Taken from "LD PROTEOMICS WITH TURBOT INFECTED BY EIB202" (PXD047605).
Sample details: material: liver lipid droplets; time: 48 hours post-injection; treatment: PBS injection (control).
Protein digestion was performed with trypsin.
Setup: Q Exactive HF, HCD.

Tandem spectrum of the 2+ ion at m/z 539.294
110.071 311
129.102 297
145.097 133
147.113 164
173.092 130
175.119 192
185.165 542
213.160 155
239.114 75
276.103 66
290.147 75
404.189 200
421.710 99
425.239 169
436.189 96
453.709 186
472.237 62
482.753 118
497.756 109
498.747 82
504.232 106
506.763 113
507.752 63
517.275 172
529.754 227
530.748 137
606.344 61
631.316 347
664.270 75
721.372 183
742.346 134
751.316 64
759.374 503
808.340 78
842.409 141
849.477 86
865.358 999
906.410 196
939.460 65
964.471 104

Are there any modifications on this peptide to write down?
No modification to report.

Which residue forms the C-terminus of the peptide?
The residue is lysine (K).

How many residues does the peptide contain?
The peptide has 10 residues.

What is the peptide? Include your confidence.
LDKDTSLSAK
Confidence: confident
Lower-ranked matches: none found

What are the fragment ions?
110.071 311 ?
129.102 297 y1-H2O
145.097 133 ?
147.113 164 y1
173.092 130 ?
175.119 192 ?
185.165 542 ?
213.160 155 ?
239.114 75 ?
276.103 66 ?
290.147 75 ?
404.189 200 ?
421.710 99 b8-H2O²⁺
425.239 169 y8²⁺
436.189 96 ?
453.709 186 ?
472.237 62 b4
482.753 118 y9²⁺
497.756 109 ?
498.747 82 ?
504.232 106 ?
506.763 113 ?
507.752 63 ?
517.275 172 ?
529.754 227 ?
530.748 137 ?
606.344 61 y6
631.316 347 ?
664.270 75 ?
721.372 183 y7
742.346 134 ?
751.316 64 ?
759.374 503 ?
808.340 78 ?
842.409 141 b8-H2O
849.477 86 y8
865.358 999 ?
906.410 196 ?
939.460 65 ?
964.471 104 ?
Likely also present: ATM[+15.9949]QNLNDR (2+), giving b2 173.092, y1 175.119, y2 290.147, y3 404.189, y4 517.275, y5 631.316, y6 759.374, y7 906.410